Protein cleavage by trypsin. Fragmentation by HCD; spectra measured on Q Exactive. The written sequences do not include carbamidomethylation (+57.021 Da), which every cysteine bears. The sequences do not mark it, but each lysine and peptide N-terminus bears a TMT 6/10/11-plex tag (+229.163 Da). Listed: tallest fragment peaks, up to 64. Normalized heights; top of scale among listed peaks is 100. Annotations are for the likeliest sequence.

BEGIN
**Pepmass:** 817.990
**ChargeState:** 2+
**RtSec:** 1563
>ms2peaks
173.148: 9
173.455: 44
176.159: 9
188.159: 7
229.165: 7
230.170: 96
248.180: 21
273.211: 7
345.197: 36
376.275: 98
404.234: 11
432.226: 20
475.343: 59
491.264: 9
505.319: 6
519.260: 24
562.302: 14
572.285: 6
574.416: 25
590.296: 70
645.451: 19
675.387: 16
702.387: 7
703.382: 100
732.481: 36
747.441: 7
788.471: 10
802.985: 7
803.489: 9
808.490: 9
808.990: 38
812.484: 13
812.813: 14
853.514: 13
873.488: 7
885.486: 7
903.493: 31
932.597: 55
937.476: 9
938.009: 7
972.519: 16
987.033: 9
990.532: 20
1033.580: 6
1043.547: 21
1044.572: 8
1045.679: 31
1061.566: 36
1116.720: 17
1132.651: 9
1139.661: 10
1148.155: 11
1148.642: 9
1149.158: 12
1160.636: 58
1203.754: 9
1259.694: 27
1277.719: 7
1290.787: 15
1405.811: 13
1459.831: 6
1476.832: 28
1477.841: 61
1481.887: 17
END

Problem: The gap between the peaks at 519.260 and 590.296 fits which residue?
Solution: Observed difference: 71.036. Matching residue: alanine (A). Residue mass: 71.037.

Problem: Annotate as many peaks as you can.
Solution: 230.17 = whole tag; 345.20 = b1+; 376.28 = y1+; 404.23 = a2+; 432.23 = b2+; 475.34 = y2+; 491.26 = a3+; 519.26 = b3+; 562.30 = a4+; 572.29 = b4-H2O+; 574.42 = y3+; 590.30 = b4+; 645.45 = y4+; 675.39 = a5+; 703.38 = b5+; 732.48 = y5+; 808.99 = p-H2O++; 885.49 = b7-H2O+; 903.49 = b7+; 932.60 = y7+; 972.52 = b8-H2O+; 990.53 = b8+; 1043.55 = b9-H2O+; 1045.68 = y8+; 1061.57 = b9+; 1116.72 = y9+; 1160.64 = b10+; 1203.75 = y10+; 1259.69 = b11+; 1290.79 = y11+

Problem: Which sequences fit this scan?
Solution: DSSALLSSAVVK
Match confidence: 99%
Alternative assignments: none

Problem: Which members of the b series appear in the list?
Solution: b1, b2, b3, b4, b5, b7, b8, b9, b10 and b11.

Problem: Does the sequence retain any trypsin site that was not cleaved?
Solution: Zero.